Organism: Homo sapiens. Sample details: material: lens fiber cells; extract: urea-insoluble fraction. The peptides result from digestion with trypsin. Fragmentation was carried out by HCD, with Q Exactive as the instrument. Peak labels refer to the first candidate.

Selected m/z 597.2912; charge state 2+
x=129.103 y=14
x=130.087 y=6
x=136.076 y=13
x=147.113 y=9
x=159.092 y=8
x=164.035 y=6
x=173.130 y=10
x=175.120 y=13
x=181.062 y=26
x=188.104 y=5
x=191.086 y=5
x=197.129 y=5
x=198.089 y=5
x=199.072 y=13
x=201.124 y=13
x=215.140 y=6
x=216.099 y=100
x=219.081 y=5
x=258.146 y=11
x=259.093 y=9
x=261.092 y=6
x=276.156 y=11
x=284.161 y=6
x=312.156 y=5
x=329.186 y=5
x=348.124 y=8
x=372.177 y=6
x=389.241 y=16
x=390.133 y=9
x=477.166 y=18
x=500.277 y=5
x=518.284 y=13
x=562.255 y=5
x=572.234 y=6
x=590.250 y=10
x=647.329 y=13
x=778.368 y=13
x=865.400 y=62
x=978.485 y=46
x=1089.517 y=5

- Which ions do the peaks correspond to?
  147.11 = y1; 276.16 = y2; 389.24 = y3; 518.28 = y4; 647.33 = y5; 778.37 = y6; 865.40 = y7; 978.49 = y8; 216.10 = b2; 329.19 = b3; 129.10 = y1-H2O; 130.09 = y1-NH3; 258.15 = y2-H2O; 500.28 = y4-H2O; 1089.52 = y9-NH3; 198.09 = b2-H2O; 199.07 = b2-NH3; 312.16 = b3-NH3; 188.10 = a2; 173.13 = internal IS-CO; 191.09 = internal SM-CO; 201.12 = internal IS; 219.08 = internal SM; 259.09 = internal EQ(+0.98); 261.09 = internal ME; 348.12 = internal SME; 372.18 = internal EQ(+0.98)L; 390.13 = internal MEQ(+0.98); 477.17 = internal SMEQ(+0.98)

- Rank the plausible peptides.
  SQISMEQ(+0.98)LEK [firm, 99%]

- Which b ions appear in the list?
  b2 and b3.

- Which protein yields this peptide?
  Carbonic anhydrase 14 (CA14, Q9ULX7), residues 234 to 243.

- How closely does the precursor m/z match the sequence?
  Expected m/z 597.2896; deviation +2.8 ppm.